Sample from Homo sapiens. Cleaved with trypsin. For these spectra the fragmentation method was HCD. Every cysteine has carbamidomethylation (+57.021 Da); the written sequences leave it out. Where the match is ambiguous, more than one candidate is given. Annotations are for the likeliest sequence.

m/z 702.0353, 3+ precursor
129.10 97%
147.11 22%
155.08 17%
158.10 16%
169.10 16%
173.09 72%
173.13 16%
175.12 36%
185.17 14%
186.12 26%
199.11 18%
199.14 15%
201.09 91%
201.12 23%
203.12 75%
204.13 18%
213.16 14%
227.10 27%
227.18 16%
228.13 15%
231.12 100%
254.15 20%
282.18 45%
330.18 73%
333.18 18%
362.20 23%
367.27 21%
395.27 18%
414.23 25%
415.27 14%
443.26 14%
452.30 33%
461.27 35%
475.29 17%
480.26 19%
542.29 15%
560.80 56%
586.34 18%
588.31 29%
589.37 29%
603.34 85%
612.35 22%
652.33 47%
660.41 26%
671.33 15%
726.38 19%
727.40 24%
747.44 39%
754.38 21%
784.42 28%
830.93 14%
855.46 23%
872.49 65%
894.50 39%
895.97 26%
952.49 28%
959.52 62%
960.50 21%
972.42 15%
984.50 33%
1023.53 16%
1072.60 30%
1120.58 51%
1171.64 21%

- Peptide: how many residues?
  A total of 19 residues.

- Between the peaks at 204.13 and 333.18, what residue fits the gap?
  The residue mass of glutamate (E) is 129.04, which matches the gap of 129.05.

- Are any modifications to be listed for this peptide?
  No modifications to list.

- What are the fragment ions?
  147.11 y1, 204.13 y2, 333.18 y3, 461.27 y4, 589.37 y5, 660.41 y6, 747.44 y7, 894.50 y8, 560.80 y10^2, 895.97 y16^2, 201.09 b2, 727.40 b7, 855.46 b8, 984.50 b9, 129.10 y1-18, 186.12 y2-18, 443.26 y4-18, 173.09 a2, 414.23 int LGKD

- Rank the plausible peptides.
  AELGKDLQEPEFSAKKEGK
Est. probability: 0.99
Not ruled out: -

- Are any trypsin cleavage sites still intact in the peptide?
  3: after K5, K15 and K16.